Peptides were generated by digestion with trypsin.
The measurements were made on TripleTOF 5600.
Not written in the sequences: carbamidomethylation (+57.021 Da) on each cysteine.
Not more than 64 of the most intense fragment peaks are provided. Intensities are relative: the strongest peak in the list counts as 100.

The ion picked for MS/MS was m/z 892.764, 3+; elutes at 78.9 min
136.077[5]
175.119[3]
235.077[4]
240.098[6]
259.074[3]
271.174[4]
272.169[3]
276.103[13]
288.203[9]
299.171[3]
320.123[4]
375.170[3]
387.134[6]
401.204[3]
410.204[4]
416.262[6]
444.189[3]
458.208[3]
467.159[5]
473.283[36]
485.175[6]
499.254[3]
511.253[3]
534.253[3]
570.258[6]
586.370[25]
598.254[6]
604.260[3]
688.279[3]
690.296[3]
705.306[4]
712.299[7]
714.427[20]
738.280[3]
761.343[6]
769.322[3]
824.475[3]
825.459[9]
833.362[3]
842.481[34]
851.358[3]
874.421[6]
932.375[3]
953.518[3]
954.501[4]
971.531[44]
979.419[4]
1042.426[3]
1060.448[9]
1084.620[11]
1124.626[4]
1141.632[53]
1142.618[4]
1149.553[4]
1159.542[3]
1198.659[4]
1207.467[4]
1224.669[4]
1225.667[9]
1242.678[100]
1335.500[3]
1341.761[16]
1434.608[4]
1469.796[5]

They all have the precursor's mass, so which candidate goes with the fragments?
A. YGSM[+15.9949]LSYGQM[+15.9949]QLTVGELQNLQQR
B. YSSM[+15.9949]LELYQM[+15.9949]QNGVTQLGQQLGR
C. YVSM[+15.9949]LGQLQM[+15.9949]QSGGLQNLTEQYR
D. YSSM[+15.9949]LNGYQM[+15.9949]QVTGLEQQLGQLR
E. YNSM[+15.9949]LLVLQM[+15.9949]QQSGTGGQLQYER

Best fit: D
A count of matched b and y ions gives 1 for A, 4 for B, 1 for C, 22 for D and 1 for E.

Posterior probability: 99%
What each peak is: 175.119 [y1+], 288.203 [y2+], 416.262 [y3+], 473.283 [y4+], 586.370 [y5+], 714.427 [y6+], 842.481 [y7+], 971.531 [y8+], 1084.620 [y9+], 1141.632 [y10+], 1242.678 [y11+], 1341.761 [y12+], 1469.796 [y13+], 954.501 [y16++], 485.175 [b4+], 598.254 [b5+], 712.299 [b6+], 769.322 [b7+], 932.375 [b8+], 1060.448 [b9+], 1207.467 [b10+], 1434.608 [b12+], 271.174 [y2-NH3+], 825.459 [y7-NH3+], 953.518 [y8-H2O+], 1124.626 [y10-NH3+], 1224.669 [y11-H2O+], 1225.667 [y11-NH3+], 320.123 [b3-H2O+], 467.159 [b4-H2O+], 534.253 [b5-CH4SO+], 1042.426 [b9-H2O+], 570.258 [a5+], 235.077 [int. SM[+15.9949]], 276.103 [int. QM[+15.9949]], 299.171 [int. QLG], 375.170 [int. M[+15.9949]LN], 401.204 [int. TGLE], 499.254 [int. LEQQ], 136.077 [imm Y]